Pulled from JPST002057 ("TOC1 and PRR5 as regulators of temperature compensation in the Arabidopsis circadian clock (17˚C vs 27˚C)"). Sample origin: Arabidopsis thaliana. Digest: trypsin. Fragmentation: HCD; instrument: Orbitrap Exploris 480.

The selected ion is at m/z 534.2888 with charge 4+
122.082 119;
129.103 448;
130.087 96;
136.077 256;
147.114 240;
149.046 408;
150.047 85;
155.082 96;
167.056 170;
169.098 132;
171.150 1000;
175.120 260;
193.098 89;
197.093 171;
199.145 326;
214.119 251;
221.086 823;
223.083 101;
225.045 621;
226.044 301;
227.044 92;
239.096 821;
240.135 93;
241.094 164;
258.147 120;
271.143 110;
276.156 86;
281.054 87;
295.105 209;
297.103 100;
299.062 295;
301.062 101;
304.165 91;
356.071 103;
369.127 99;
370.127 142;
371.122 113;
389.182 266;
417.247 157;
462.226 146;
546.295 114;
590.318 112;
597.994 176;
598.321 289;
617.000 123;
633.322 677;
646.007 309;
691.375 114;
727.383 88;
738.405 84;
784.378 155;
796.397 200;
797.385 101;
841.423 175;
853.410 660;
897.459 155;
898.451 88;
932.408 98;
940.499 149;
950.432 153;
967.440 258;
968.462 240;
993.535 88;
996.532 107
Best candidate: VVSGPGEKPMIVVNHKGEEK 99%
Modified residues: none | Molecular formula: C93H156N26O29S | Observed mass: 2133.126 Da | Order not fixed by the main ion series: P5-V12, G17-E18
Peak identities: y1 at 147.114, y2 at 276.156, y4 at 462.226, y5 at 590.318, y6 at 727.383, y7 at 841.423, y8 at 940.499, y16³⁺ at 597.994, y17³⁺ at 617.000, y18³⁺ at 646.007, b2 at 199.145, y1-H2O at 129.103, y1-NH3 at 130.087, y2-H2O at 258.147, a2 at 171.150
Probable co-eluting peptide: VNGYSEIER (2+), giving y1 at 175.120, b2 at 214.119, b3 at 271.143, y2 at 304.165, y3 at 417.247, y4 at 546.295, y5 at 633.322, y7 at 853.410